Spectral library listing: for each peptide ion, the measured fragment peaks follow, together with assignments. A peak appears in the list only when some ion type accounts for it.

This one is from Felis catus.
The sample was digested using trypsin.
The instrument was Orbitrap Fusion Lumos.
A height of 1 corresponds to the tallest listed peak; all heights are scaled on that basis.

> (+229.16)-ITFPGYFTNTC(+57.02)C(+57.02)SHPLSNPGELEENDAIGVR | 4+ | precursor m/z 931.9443
102.055 | 0.06 immonium E
110.071 | 0.51 immonium H
120.081 | 0.54 immonium F
133.043 | 0.08 immonium C(cam)
136.076 | 0.77 immonium Y
155.082 | 0.19 PG internal
175.119 | 0.38 y1
215.140 | 0.12 EL-CO internal
230.171 | 0.38 tag ion
235.120 | 0.16 HP internal
243.134 | 0.10 EL internal
284.125 | 0.34 PGE internal
331.210 | 0.46 y3
343.255 | 0.33 b1
397.207 | 0.14 PGEL internal
412.219 | 0.11 PLSN internal
427.271 | 0.12 y4-NH3
444.299 | 0.40 b2
515.330 | 0.57 y5
563.376 | 0.14 a3
573.363 | 0.10 b3-H2O
591.372 | 0.89 b3
630.358 | 0.23 y6
744.402 | 0.40 y7
745.446 | 0.98 b5
873.444 | 0.80 y8
880.516 | 0.40 a6
908.511 | 0.94 b6
958.447 | 0.11 b14++
984.474 | 0.21 y9-H2O
1002.486 | 1.00 y9
1055.578 | 0.41 b7
1115.572 | 0.53 y10
1155.539 | 0.37 b18-NH3++
1164.044 | 0.34 b18++
1244.621 | 0.18 y11
1301.627 | 0.18 y12
1398.687 | 0.22 y13
Posterior probability: 99%

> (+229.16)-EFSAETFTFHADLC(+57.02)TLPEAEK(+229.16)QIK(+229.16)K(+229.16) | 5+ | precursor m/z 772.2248
110.071 | 0.31 immonium H
120.081 | 0.29 immonium F
133.043 | 0.06 immonium C(cam)
209.103 | 0.08 HA internal
230.170 | 0.15 tag ion
285.134 | 0.05 FH internal
324.131 | 0.06 HAD internal
359.213 | 0.06 b1
376.276 | 0.07 y1
437.217 | 0.03 HADL internal
444.650 | 0.05 y5+++
506.281 | 0.06 b2
511.343 | 0.12 y7+++
586.708 | 0.30 y9+++
593.314 | 0.08 b3
624.402 | 0.07 y10+++
658.086 | 0.04 y11+++
664.351 | 0.11 b4
666.473 | 0.06 y5++
711.428 | 0.11 y12+++
713.847 | 0.15 b10++
730.992 | 0.08 y6++
733.532 | 0.05 y2
749.123 | 0.12 y13+++
749.364 | 0.10 b11++
766.512 | 0.10 y7++
768.824 | 0.17 prec-NH3^5
769.025 | 0.08 prec-NH3^5 iso1
787.466 | 0.17 y14+++
793.393 | 0.29 b5
806.878 | 0.20 b12++
807.379 | 0.22 b12++ iso1
811.146 | 0.20 y15+++
831.033 | 0.04 y8++
856.831 | 0.10 y16+++
857.165 | 0.23 y16+++ iso1
863.421 | 0.10 b13++
876.430 | 0.12 b6-H2O
879.558 | 1.00 y9++
894.441 | 0.23 b6
936.101 | 0.13 y10++
943.435 | 0.06 b14++
984.952 | 0.06 b15-H2O++
985.458 | 0.11 b15-H2O++ iso1
986.625 | 0.10 y11++
987.125 | 0.20 y11++ iso1
993.959 | 0.03 b15++
994.459 | 0.06 b15++ iso1
1023.500 | 0.05 b7-H2O
1041.506 | 0.16 b7
1066.636 | 0.09 y12++
1123.182 | 0.04 y13++
1124.545 | 0.13 b8-H2O
1142.556 | 0.19 b8
1180.697 | 0.05 y14++
1216.214 | 0.06 y15++
1271.616 | 0.07 b9-H2O
1289.624 | 0.11 b9
Posterior probability: 99%

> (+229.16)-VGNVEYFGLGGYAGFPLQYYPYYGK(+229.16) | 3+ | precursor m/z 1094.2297
120.080 | 0.16 immonium F
136.075 | 0.28 immonium Y
183.149 | 0.11 PL-CO internal
211.144 | 0.10 PL internal
230.169 | 0.12 tag ion
233.128 | 0.07 YP-CO internal
261.123 | 0.05 YP internal
292.128 | 0.05 QY internal
329.240 | 0.03 b1
339.202 | 0.30 PLQ internal
376.278 | 0.06 y1
433.296 | 0.16 y2
500.301 | 0.06 b3
502.265 | 0.06 PLQY internal
571.377 | 0.06 a4
596.359 | 0.23 y3
599.369 | 0.08 b4
700.414 | 0.04 a5
728.412 | 0.36 b5
759.422 | 0.14 y4
856.474 | 1.00 y5
863.482 | 0.08 a6
891.475 | 0.38 b6
1019.535 | 0.38 y6
1038.542 | 0.23 b7
1180.660 | 0.05 a9
1182.600 | 0.18 y7
1208.646 | 0.18 b9
1265.673 | 0.09 b10
1310.665 | 0.06 y8
1322.689 | 0.23 b11
1485.750 | 0.07 b12
1520.797 | 0.07 y10
1613.814 | 0.05 b14
1760.875 | 0.05 b15
Posterior probability: 99%

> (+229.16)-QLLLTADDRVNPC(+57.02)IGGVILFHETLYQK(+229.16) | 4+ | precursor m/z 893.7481
110.071 | 0.30 immonium H
120.081 | 0.13 immonium F
136.075 | 0.05 immonium Y
230.170 | 0.24 tag ion
267.108 | 0.10 HE internal
285.135 | 0.06 FH internal
358.229 | 0.11 b1
376.276 | 0.21 y1
471.313 | 0.11 b2
504.335 | 0.24 y2
574.320 | 0.17 y7++
584.397 | 0.14 b3
647.859 | 0.05 y8++
667.398 | 0.57 y3
697.480 | 0.08 b4
734.920 | 0.21 b11++
760.939 | 0.05 y10++
780.484 | 0.21 y4
854.809 | 0.21 b21+++
863.463 | 0.26 b13++
864.505 | 0.06 y5-NH3
881.528 | 0.48 y5
889.246 | 0.11 prec-H2O++++
897.820 | 0.13 b22+++
920.002 | 0.15 b14++
931.507 | 0.14 b23+++
948.512 | 0.10 b15++
969.202 | 0.07 b24+++
977.025 | 0.80 b16++
984.593 | 0.21 b7
992.552 | 0.09 y6-H2O
1010.571 | 0.36 y6
1026.559 | 1.00 b17++
1083.101 | 0.90 b18++
1139.642 | 0.83 b19++
1147.629 | 0.26 y7
1213.176 | 0.36 b20++
1294.694 | 0.13 y8
1407.777 | 0.06 y9
Posterior probability: 99%